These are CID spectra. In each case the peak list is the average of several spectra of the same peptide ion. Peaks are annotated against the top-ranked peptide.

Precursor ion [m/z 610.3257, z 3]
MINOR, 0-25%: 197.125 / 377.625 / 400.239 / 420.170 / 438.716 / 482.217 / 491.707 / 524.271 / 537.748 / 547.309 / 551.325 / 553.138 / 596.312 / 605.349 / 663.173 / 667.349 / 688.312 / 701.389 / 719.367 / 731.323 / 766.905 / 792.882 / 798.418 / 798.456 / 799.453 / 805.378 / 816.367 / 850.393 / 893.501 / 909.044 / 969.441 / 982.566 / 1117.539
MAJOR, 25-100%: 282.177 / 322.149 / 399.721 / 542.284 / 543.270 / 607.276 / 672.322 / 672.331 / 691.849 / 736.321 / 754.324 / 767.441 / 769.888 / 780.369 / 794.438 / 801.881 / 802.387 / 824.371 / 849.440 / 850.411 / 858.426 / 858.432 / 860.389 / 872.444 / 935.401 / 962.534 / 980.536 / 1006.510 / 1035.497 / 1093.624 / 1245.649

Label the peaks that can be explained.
{"858.432": "y15^2+", "736.321": "y6", "801.881": "y14^2+", "672.322": "y6-CH4SO", "962.534": "b9-H2O", "1245.649": "y11", "980.536": "b9", "607.276": "y5", "691.849": "y12^2+", "1035.497": "y9", "769.888": "y14-CH4SO^2+", "849.440": "y15-H2O^2+", "872.444": "y8-CH4SO", "322.149": "y2", "1093.624": "b10", "794.438": "b7", "547.309": "b10^2+", "792.882": "y14-H2O^2+", "893.501": "b8"}

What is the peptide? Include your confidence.
LLGYHPIVSLEDGIM[Oxidation]R
Probability: 99%

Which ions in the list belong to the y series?
y2, y5, y6, y9, y11, y12, y14 and y15.

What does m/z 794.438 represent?
m/z 794.438, ion b7, the first 7 residues (LLGYHPI), charge 1+.

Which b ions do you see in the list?
b7, b8, b9 and b10.